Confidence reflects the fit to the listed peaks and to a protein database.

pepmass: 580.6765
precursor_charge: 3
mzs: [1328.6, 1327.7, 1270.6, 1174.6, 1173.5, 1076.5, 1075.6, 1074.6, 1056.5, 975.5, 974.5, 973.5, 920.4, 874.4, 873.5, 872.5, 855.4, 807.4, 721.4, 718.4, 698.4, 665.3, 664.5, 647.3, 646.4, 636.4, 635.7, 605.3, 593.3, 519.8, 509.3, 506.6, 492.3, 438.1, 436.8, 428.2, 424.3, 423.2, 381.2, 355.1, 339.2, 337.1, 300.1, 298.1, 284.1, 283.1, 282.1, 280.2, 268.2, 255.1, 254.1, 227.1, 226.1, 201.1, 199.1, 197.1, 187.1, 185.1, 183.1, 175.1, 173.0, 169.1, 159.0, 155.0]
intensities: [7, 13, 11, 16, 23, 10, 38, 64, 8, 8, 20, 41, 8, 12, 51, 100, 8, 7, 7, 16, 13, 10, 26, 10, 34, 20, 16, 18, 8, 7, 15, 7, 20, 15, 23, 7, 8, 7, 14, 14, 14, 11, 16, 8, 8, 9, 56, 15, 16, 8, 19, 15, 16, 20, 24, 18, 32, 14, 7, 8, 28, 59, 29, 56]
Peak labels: 155.0 (y1+ +K(+8)) | 268.2 (y2+ +L) | 381.2 (y3+ +L) | 509.3 (y4+ +Q) | 646.4 (y5+ +H) | 872.5 (y7+ +PE) | 436.8 (y7++) | 973.5 (y8+ +T) | 1074.6 (y9+ +T) | 1173.5 (y10+ +V) | 1270.6 (y11+ +P) | 635.7 (y11++) | 424.3 (y11+++) | 1327.7 (y12+ +G) | 664.5 (y12++) | 187.1 (b2+ +VS) | 300.1 (b3+ +L) | 492.3 (y4-NH3+) | 855.4 (y7-NH3+) | 169.1 (b2-H2O+) | 282.1 (b3-H2O+) | 159.0 (a2+) | 647.3 (y5+ 13C) | 873.5 (y7+ 13C) | 974.5 (y8+ 13C) | 1075.6 (y9+ 13C) | 1174.6 (y10+ 13C) | 1328.6 (y12+ 13C)
Rank 1: VSLLGPVTTPEHQLLK(+8) (0.99)
Modified residues: a heavy SILAC label on K16
Molecular formula: C73[13C]6H134N18[15N]2O23
Share of listed intensity explained: 65%
Organism: Homo sapiens
Neutral mass: 1739.008 Da
Order not fixed by the main ion series: V1-S2, P10-E11

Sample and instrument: The sample was prepared from Homo sapiens. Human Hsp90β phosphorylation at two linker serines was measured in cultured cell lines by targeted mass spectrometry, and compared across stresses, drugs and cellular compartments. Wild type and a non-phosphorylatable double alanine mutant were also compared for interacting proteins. MS/MS acquired on Orbitrap Fusion. The fragment scans are low resolution (about ±0.5 m/z).